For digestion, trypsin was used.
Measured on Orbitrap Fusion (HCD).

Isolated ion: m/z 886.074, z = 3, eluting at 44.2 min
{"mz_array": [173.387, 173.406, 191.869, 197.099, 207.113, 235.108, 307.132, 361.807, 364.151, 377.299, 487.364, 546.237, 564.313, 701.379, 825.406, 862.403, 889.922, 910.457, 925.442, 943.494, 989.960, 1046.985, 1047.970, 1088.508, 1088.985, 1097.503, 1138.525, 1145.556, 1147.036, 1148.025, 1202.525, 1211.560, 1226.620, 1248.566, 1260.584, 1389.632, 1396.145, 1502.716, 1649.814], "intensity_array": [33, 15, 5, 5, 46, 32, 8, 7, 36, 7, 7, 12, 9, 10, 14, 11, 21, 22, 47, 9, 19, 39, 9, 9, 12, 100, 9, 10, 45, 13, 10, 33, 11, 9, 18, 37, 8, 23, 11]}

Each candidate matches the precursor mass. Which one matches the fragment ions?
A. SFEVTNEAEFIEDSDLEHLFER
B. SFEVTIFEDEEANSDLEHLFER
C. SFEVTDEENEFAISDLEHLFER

Option A. Counting the matched b and y ions gives 17 for A, 10 for B and 10 for C.

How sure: very strong, 99%
Ions assigned:
y18^2 1097.503
y15^2 925.442
a2 207.113
y19^2 1147.036
y17^2 1046.985
y11 1389.632
b3 364.151
y20^2 1211.560
b2 235.108
y12 1502.716
y14^2 889.922
y16^2 989.960
y10 1260.584
y13^2 825.406
y18-NH3^2 1088.985
y5 701.379
y9 1145.556
y18-H2O^2 1088.508
y4 564.313
y19-NH3^2 1138.525
y7 943.494